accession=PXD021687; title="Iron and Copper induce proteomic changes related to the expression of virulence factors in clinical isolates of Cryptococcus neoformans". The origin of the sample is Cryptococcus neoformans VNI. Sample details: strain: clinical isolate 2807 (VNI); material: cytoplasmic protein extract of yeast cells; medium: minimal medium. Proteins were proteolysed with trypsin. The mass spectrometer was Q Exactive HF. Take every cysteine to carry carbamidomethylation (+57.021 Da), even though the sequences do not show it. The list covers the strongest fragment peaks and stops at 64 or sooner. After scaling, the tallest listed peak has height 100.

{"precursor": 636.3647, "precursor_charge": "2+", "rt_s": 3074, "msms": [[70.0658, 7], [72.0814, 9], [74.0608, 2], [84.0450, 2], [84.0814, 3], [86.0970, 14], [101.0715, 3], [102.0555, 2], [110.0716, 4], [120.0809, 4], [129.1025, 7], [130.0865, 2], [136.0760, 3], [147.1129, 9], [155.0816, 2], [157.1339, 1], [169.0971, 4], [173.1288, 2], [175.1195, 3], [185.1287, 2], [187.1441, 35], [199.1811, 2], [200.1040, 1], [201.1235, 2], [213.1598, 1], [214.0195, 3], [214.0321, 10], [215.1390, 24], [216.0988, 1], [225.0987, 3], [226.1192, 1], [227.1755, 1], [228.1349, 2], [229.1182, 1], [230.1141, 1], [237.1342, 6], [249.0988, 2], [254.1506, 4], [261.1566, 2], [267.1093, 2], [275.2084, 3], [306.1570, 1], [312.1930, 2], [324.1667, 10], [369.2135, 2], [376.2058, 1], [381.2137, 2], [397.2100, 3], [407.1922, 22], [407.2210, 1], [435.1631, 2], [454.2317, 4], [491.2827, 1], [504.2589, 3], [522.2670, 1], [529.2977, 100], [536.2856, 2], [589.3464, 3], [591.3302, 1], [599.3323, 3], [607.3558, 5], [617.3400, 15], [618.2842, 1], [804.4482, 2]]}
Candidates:
#1 TLPGVAELSEKK (99%)
Modifications: none | Monoisotopic mass: 1270.7133 Da | Error: +1.2 ppm | Share of listed intensity explained: 63% | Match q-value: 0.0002 | Protein: Phosphoglycerate kinase (CNAG_03358, J9VQN8) | Precursor neutral mass: 1270.715 Da
Peaks accounted for: 529.2977 (y10(2+)) | 187.1441 (a2) | 215.1390 (b2) | 86.0970 (imm L/I) | 72.0814 (imm V) | 147.1129 (y1) | 129.1025 (y1-H2O) | 70.0658 (imm P) | 254.1506 (int. PGV) | 454.2317 (int. PGVAE) | 275.2084 (y2) | 84.0814 (imm K-NH3) | 155.0816 (int. PG) | 130.0865 (y1-NH3) | 228.1349 (int. GVA) | 74.0608 (a1) | 369.2135 (b4) | 312.1930 (b3) | 173.1288 (int. LS-CO) | 84.0450 (imm E-H2O) | 102.0555 (imm E) | 804.4482 (y7) | 201.1235 (int. LS) | 491.2827 (y4)